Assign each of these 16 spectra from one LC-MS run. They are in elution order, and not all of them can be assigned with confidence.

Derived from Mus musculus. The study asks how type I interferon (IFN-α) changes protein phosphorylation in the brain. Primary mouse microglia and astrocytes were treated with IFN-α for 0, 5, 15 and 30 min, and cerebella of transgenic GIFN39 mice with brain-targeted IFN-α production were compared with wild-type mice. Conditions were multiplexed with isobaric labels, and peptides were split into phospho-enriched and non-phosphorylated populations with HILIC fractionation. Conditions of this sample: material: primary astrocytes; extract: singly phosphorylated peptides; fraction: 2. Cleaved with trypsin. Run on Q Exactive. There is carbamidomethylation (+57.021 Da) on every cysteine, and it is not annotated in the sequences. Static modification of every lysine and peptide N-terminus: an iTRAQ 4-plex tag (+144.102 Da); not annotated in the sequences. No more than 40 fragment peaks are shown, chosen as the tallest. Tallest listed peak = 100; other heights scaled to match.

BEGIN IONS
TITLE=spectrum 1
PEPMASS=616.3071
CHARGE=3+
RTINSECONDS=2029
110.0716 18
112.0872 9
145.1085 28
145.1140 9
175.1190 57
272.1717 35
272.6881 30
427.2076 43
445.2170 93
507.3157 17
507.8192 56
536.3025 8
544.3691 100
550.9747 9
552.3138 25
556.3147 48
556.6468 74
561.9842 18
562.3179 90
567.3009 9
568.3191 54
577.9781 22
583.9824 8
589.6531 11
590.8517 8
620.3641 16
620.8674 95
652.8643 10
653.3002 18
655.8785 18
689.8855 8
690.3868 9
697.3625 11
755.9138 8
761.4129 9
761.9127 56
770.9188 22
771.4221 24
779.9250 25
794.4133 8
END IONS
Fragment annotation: 112.0872 imm(R-NH3), 145.1085 whole tag, 175.1190 y1, 272.1717 y2, 272.6881 y3++, 445.2170 b4-H3PO4, 544.3691 y3, 620.8674 y8-CH4SO++, 652.8643 y8++
Suggested sequence: SGSS[Phospho]PEM[Oxidation]KDKPR, uncertain, 50%; else S[Phospho]GSSPEM[Oxidation]KDKPR, outside chance, 25%; else SGS[Phospho]SPEM[Oxidation]KDKPR, outside chance, 10%
Taxon: Mus musculus

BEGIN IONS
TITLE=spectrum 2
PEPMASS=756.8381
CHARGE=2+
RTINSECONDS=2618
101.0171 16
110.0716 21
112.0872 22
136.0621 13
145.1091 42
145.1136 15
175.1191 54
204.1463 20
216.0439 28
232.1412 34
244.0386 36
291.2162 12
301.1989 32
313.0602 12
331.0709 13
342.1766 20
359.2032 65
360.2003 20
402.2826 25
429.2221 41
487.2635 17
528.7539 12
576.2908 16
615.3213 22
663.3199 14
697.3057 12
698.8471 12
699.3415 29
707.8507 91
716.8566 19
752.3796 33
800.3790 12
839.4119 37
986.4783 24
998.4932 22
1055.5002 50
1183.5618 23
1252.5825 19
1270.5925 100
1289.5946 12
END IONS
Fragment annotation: 110.0716 imm(H), 112.0872 imm(R-NH3), 145.1091 whole tag, 175.1191 y1, 204.1463 a1, 232.1412 b1, 342.1766 y3-NH3, 359.2032 y3, 360.2003 b2, 429.2221 b3-H3PO4, 487.2635 y4, 528.7539 b8-H3PO4++, 576.2908 b4-H3PO4, 615.3213 y5, 663.3199 b5-H3PO4, 707.8507 parent-H3PO4++, 752.3796 y6, 800.3790 b6-H3PO4, 839.4119 y7, 986.4783 y8, 1055.5002 y9-H3PO4, 1183.5618 y10-H3PO4
Suggested sequence: SQS[Phospho]FSHQQPSR, secure, 99%
Modified residues: phosphorylation on S3
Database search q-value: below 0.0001
Taxon: Mus musculus

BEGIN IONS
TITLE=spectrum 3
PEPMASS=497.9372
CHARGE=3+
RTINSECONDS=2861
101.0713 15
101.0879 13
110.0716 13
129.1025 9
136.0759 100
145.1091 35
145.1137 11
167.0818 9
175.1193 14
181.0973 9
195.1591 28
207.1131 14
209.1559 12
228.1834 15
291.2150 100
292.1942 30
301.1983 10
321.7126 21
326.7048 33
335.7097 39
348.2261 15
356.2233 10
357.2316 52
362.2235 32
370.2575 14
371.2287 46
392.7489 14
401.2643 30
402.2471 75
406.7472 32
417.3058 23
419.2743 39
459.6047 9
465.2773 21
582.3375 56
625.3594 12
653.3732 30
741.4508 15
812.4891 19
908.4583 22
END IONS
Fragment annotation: 101.0713 imm(Q), 136.0759 imm(Y), 145.1091 whole tag, 209.1559 b1++, 291.2150 y1, 292.1942 b3-H2O++, 301.1983 b3++, 335.7097 b4-H3PO4++, 371.2287 b5-H3PO4++, 401.2643 y2-H2O, 402.2471 y2-NH3, 406.7472 b6-H3PO4++, 417.3058 b1, 419.2743 y2, 465.2773 parent-H3PO4+++, 582.3375 y3, 653.3732 y4, 741.4508 b5-H3PO4, 812.4891 b6-H3PO4
Suggested sequence: KPSS[Phospho]AAYQK, uncertain, 60%; else KPS[Phospho]SAAYQK, outside chance, 35%
Taxon: Mus musculus

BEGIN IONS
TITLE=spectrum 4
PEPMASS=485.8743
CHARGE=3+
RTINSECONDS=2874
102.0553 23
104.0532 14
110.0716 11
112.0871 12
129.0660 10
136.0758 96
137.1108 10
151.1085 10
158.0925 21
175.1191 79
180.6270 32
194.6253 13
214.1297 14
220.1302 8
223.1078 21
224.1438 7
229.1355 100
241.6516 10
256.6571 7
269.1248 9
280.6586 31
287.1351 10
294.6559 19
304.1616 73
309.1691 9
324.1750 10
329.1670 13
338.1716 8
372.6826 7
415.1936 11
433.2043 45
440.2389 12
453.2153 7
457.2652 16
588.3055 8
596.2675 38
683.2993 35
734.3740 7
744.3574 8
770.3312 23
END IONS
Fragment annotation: 102.0553 imm(E), 104.0532 imm(M), 112.0871 imm(R-NH3), 136.0758 imm(Y), 151.1085 b1++, 158.0925 y1-NH3, 175.1191 y1, 194.6253 b2++, 229.1355 b3-H3PO4++, 287.1351 y2-NH3, 294.6559 b4-H3PO4++, 304.1616 y2, 338.1716 b5-H3PO4++, 415.1936 y3-H2O, 433.2043 y3, 453.2153 parent-H3PO4+++, 457.2652 b3-H3PO4, 588.3055 b4-H3PO4, 596.2675 y4, 683.2993 y5, 770.3312 y6
Suggested sequence: RSS[Phospho]MSSYEER, probable, 90%; else RS[Phospho]SMSSYEER, outside chance, 10%
Modified residues: phosphorylation on S3
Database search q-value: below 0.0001
Taxon: Mus musculus

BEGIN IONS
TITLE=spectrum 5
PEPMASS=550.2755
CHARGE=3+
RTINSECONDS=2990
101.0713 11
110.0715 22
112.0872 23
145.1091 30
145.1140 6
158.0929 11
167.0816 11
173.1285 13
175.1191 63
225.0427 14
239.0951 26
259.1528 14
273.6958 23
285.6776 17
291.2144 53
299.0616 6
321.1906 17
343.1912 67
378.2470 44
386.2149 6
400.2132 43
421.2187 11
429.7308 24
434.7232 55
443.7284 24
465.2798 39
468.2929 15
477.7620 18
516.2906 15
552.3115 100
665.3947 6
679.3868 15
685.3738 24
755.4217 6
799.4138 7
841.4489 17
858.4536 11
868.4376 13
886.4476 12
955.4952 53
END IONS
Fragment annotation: 112.0872 imm(R-NH3), 145.1091 whole tag, 285.6776 b4-H3PO4++, 291.2144 y1, 343.1912 b5-H3PO4++, 378.2470 y2, 400.2132 b6-H3PO4++, 443.7284 b7-H3PO4++, 465.2798 y3, 552.3115 y4, 665.3947 y5, 685.3738 b5-H3PO4, 799.4138 b6-H3PO4, 886.4476 b7-H3PO4
Suggested sequence: RTVS[Phospho]DNSLSSSK, probable, 90%; else RT[Phospho]VSDNSLSSSK, outside chance, 5%
Modified residues: phosphorylation on S4
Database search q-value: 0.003
Taxon: Mus musculus

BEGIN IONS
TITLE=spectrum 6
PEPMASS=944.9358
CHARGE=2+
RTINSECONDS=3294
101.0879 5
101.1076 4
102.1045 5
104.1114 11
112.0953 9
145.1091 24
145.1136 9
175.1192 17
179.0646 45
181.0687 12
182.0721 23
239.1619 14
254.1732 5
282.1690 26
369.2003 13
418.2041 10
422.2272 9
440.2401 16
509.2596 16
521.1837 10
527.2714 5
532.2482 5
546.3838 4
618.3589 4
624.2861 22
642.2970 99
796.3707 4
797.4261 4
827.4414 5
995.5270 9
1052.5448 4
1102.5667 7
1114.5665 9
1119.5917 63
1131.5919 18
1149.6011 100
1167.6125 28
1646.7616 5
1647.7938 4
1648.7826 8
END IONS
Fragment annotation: 145.1091 whole tag, 175.1192 y1, 254.1732 a1, 282.1690 b1, 369.2003 b2, 418.2041 y4-H3PO4, 422.2272 b3-H2O, 440.2401 b3, 509.2596 b4-H2O, 527.2714 b4, 532.2482 y5-H3PO4, 642.2970 b5, 796.3707 b7, 827.4414 y8-H3PO4, 995.5270 y10-H3PO4, 1052.5448 y11-H3PO4, 1149.6011 y12-H3PO4
Suggested sequence: HSASDPGPAPVVNSSS[Phospho]R, uncertain, 40%; else HSASDPGPAPVVNS[Phospho]SSR, outside chance, 30%; else HSASDPGPAPVVNSS[Phospho]SR, outside chance, 25%
Taxon: Mus musculus

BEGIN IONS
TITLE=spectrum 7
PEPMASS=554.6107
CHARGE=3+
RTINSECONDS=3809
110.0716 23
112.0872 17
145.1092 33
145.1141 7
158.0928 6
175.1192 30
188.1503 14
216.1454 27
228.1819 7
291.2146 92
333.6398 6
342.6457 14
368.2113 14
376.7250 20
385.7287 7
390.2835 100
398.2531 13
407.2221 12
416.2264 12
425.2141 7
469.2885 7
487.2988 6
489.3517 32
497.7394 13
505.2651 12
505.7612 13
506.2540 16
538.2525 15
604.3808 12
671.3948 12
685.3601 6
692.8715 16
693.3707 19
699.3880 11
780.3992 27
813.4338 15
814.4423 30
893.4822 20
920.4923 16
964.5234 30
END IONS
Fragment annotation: 112.0872 imm(R-NH3), 145.1092 whole tag, 291.2146 y1, 333.6398 b4-H2O++, 342.6457 b4++, 390.2835 y2, 407.2221 b6-H3PO4++, 489.3517 y3, 538.2525 b8-H3PO4++, 604.3808 y4, 699.3880 b5-H3PO4, 813.4338 b6-H3PO4
Suggested sequence: S[Phospho]RESLNM[Oxidation]DVVK, uncertain, 55%; else SRES[Phospho]LNM[Oxidation]DVVK, uncertain, 45%
Taxon: Mus musculus

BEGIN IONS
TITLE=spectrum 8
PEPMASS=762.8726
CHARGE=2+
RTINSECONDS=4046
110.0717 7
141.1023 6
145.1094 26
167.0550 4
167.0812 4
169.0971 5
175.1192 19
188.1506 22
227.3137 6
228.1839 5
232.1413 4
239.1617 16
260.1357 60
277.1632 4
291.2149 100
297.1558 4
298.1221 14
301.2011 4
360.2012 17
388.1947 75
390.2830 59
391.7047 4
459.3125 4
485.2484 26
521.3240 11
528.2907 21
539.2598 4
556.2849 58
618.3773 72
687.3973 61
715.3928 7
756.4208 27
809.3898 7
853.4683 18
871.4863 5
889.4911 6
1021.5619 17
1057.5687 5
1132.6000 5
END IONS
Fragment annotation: 141.1023 int(PA-CO), 145.1094 whole tag, 169.0971 int(PA), 232.1413 a1, 260.1357 b1, 291.2149 y1, 297.1558 int(QPA), 360.2012 a2, 388.1947 b2, 390.2830 y2, 485.2484 b3, 521.3240 y3, 528.2907 a4, 539.2598 b4-NH3, 556.2849 b4, 618.3773 y4, 687.3973 y5-H3PO4, 809.3898 b7-H3PO4, 871.4863 y7-H3PO4
Suggested sequence: DQPAPSS[Phospho]PMVK, probable, 90%; else DQPAPS[Phospho]SPMVK, outside chance, 10%
Modified residues: phosphorylation on S7
Taxon: Mus musculus

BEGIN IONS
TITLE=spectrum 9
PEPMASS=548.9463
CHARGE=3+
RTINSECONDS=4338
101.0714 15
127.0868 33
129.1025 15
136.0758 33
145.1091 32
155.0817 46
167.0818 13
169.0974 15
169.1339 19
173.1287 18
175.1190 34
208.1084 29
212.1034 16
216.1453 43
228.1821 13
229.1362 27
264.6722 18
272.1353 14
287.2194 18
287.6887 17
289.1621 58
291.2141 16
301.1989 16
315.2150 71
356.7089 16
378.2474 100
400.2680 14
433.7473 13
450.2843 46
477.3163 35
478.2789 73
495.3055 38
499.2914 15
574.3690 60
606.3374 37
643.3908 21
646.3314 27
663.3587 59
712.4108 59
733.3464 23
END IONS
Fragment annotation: 101.0714 imm(Q), 127.0868 int(GP-CO), 136.0758 imm(Y), 145.1091 whole tag, 155.0817 int(GP), 212.1034 int(GPG), 216.1453 b1, 287.2194 a2, 287.6887 y4++, 315.2150 b2, 378.2474 y2, 450.2843 a3, 477.3163 y3, 478.2789 b3, 574.3690 y4, 606.3374 b4, 643.3908 y5-H3PO4, 646.3314 b5-NH3, 663.3587 b5
Suggested sequence: AVYQGPGSS[Phospho]PVKS, favoured, 80%; else AVYQGPGS[Phospho]SPVKS, outside chance, 15%
Taxon: Mus musculus

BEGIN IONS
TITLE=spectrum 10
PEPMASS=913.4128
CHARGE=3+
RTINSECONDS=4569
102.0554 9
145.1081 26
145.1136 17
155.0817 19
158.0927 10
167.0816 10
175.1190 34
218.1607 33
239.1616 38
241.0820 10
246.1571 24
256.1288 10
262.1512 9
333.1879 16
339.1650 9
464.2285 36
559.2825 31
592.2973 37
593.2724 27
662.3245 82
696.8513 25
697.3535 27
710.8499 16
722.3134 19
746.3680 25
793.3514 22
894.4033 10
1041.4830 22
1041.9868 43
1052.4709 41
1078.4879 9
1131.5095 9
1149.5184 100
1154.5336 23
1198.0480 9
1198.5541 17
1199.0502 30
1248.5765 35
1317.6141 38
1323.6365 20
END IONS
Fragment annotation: 102.0554 imm(E), 145.1081 whole tag, 155.0817 int(PG), 158.0927 y1-NH3, 175.1190 y1, 218.1607 a1, 246.1571 b1, 256.1288 int(PGT), 262.1512 y2, 333.1879 b2, 464.2285 y4, 559.2825 b4, 592.2973 b9++, 593.2724 y5, 662.3245 b11-H3PO4++, 710.8499 b12-H3PO4++, 722.3134 y6, 746.3680 b13-H3PO4++, 793.3514 y7, 894.4033 y8, 1041.4830 y20-H3PO4++, 1041.9868 y20-H3PO4++ M+1, 1052.4709 y10, 1131.5095 y11-H2O, 1149.5184 y11, 1154.5336 y22-H3PO4++, 1198.0480 y23-H3PO4++, 1198.5541 y23-H3PO4++ M+1, 1199.0502 y23-H3PO4++ M+2, 1317.6141 y13, 1323.6365 b11-H3PO4
Suggested sequence: TSPEPQRENAS[Phospho]PAPGTTAEEAMSR, secure, 99%
Modified residues: phosphorylation on S11
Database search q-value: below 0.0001
Taxon: Mus musculus

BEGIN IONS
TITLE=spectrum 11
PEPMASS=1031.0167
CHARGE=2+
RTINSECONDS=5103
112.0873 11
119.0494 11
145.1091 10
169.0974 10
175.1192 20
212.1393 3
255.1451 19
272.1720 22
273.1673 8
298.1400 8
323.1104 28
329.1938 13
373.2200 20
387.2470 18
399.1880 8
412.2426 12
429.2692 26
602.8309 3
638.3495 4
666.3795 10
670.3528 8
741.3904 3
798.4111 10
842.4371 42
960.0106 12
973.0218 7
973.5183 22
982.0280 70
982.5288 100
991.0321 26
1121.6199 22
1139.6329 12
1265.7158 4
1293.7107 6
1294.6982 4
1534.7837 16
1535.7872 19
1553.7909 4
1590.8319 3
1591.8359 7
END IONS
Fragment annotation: 112.0873 imm(R-NH3), 145.1091 whole tag, 169.0974 int(PA), 175.1192 y1, 255.1451 y2-NH3, 272.1720 y2, 273.1673 b1, 298.1400 int(PAE), 373.2200 y3, 399.1880 int(PAET), 412.2426 b2-NH3, 429.2692 b2, 666.3795 b5-H3PO4, 670.3528 y6, 741.3904 y7, 842.4371 y8, 982.0280 parent-H3PO4++, 982.5288 parent-H3PO4++ M+1, 1121.6199 b9-H3PO4, 1293.7107 b11-H3PO4, 1534.7837 y15-H3PO4, 1535.7872 y15-H3PO4 M+1, 1590.8319 b14-H3PO4
Suggested sequence: QRPAS[Phospho]LVQDTAPAETPR, secure, 98%
Modified residues: phosphorylation on S5
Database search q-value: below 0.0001
Taxon: Mus musculus

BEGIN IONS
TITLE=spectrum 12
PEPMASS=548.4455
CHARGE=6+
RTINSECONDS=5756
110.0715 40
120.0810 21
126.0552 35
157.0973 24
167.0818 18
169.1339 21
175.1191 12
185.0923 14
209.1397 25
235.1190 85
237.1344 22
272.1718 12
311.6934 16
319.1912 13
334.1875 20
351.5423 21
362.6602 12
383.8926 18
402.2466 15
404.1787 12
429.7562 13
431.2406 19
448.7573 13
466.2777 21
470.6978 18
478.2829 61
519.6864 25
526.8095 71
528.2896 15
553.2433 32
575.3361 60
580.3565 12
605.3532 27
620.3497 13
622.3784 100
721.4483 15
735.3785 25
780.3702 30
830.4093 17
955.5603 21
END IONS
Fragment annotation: 110.0715 imm(H), 120.0810 imm(F), 157.0973 int(PS-CO), 167.0818 int(PS-H2O), 175.1191 y1, 185.0923 int(PS), 209.1397 int(HV-CO), 235.1190 int(PH), 237.1344 int(HV), 272.1718 y2, 311.6934 y5++, 319.1912 y8+++, 334.1875 int(PHV), 351.5423 y9+++, 362.6602 b6-H3PO4++, 383.8926 y10+++, 402.2466 int(KE), 429.7562 y7++, 431.2406 int(PPHV), 470.6978 b8-H3PO4++, 478.2829 y8++, 519.6864 b8++, 526.8095 y9++, 528.2896 int(PPPHV), 553.2433 b12+++, 575.3361 y10++, 605.3532 y5-NH3, 620.3497 int(AFKE), 622.3784 y5, 721.4483 y6, 780.3702 b12-H3PO4++, 955.5603 y8
Suggested sequence: S[Phospho]HSDNGTDAFKEVPSPVPPPHVPPRPR, uncertain, 50%; else SHS[Phospho]DNGTDAFKEVPSPVPPPHVPPRPR, outside chance, 35%
Taxon: Mus musculus

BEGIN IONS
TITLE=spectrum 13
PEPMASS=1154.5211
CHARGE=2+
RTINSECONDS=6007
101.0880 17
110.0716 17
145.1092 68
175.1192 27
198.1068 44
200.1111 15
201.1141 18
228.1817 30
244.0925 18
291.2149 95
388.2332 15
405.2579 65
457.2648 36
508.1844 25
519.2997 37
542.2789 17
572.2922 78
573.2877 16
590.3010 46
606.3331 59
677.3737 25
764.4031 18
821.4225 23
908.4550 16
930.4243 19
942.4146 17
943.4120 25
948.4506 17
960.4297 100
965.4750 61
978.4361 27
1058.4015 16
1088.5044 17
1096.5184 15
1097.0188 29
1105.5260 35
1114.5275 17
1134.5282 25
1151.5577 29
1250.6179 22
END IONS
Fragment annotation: 145.1092 whole tag, 291.2149 y1, 388.2332 y2-NH3, 405.2579 y2, 457.2648 b3-H2O, 519.2997 y3, 572.2922 b4-H2O, 590.3010 b4, 606.3331 y4, 677.3737 y5, 764.4031 y6, 821.4225 y7, 908.4550 y8, 948.4506 y9-NH3, 960.4297 b7-H3PO4, 965.4750 y9, 1058.4015 b7, 1105.5260 parent-H3PO4++, 1134.5282 y10-NH3, 1151.5577 y10, 1250.6179 y11
Suggested sequence: RSSDS[Phospho]WDVWGSGSASNNK, favoured, 75%; else RSS[Phospho]DSWDVWGSGSASNNK, outside chance, 20%; else RS[Phospho]SDSWDVWGSGSASNNK, outside chance, 5%
Taxon: Mus musculus

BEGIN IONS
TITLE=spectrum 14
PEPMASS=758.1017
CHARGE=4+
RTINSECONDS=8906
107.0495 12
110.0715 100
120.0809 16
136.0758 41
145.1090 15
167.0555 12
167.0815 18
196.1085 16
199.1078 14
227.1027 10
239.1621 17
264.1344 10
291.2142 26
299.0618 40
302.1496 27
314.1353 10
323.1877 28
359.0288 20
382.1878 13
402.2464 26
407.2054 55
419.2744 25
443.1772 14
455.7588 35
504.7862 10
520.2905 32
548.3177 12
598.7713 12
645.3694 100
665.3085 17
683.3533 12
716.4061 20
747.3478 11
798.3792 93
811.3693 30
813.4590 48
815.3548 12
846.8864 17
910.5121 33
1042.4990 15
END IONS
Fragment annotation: 110.0715 imm(H), 120.0809 imm(F), 136.0758 imm(Y), 145.1090 whole tag, 199.1078 int(PT), 227.1027 int(PE), 291.2142 y1, 314.1353 int(PTD), 323.1877 y4++, 382.1878 int(PFH), 402.2464 y2-NH3, 407.2054 b2, 419.2744 y2, 443.1772 int(PTDE), 455.7588 y7++, 520.2905 b3, 548.3177 y3, 645.3694 y4, 683.3533 b4, 716.4061 y5, 798.3792 b5, 811.3693 b12++, 813.4590 y6, 846.8864 b13++, 910.5121 y7, 1042.4990 b7
Suggested sequence: FDIYDPFHPTDEAYS[Phospho]PPPAPEQK, probable, 85%; else FDIYDPFHPTDEAY[Phospho]SPPPAPEQK, outside chance, 15%
Modified residues: phosphorylation on S15
Taxon: Mus musculus

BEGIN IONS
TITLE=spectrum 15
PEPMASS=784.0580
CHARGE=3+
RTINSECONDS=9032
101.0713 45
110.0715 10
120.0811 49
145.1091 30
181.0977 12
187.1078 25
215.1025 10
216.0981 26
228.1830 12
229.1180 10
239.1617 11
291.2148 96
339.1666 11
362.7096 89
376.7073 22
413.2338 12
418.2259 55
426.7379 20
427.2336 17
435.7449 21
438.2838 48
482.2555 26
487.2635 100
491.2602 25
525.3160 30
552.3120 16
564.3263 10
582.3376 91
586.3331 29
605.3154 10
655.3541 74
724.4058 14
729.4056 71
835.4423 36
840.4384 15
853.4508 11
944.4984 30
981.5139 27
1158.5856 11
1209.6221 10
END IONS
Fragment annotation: 101.0713 imm(Q), 120.0811 imm(F), 145.1091 whole tag, 187.1078 int(VS), 215.1025 int(DV), 216.0981 int(SQ), 229.1180 int(ID), 291.2148 y1, 438.2838 y2, 487.2635 b4, 525.3160 y3, 564.3263 y4-H2O, 582.3376 y4, 586.3331 b5, 655.3541 b6-H3PO4, 729.4056 y5, 840.4384 y6-NH3, 853.4508 b8-H3PO4, 944.4984 y7, 981.5139 b9-H3PO4, 1158.5856 y9, 1209.6221 b11-H3PO4
Suggested sequence: LGGDVS[Phospho]PTQIDVSQFGSFK, secure, 99%
Modified residues: phosphorylation on S6
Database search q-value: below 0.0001
Taxon: Mus musculus

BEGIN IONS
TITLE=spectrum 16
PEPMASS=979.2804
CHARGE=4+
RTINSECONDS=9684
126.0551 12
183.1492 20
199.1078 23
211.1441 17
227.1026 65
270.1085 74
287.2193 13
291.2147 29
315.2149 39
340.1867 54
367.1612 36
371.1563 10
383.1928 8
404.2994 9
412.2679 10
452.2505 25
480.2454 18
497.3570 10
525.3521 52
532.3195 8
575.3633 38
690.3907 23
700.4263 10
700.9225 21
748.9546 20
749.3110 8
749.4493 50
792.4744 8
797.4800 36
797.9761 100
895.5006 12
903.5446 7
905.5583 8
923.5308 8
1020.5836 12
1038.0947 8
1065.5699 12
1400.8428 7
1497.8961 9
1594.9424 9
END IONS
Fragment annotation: 270.1085 int(PGD), 287.2193 a2, 291.2147 y1, 315.2149 b2, 340.1867 int(PEL), 367.1612 int(PGDP), 371.1563 int(PTGD), 383.1928 int(LPGD), 404.2994 y2, 412.2679 b3, 480.2454 int(PGDPL), 497.3570 a4, 525.3521 b4, 575.3633 y4, 700.4263 y10++, 748.9546 y11++, 792.4744 int(PPPKEV), 797.4800 y12++, 895.5006 b8, 1065.5699 b10-H3PO4
Suggested sequence: GIPLPTGDTS[Phospho]PEPELLPGDPLPPPKEVINGNIK, favoured, 75%; else GIPLPTGDT[Phospho]SPEPELLPGDPLPPPKEVINGNIK, outside chance, 15%
Taxon: Mus musculus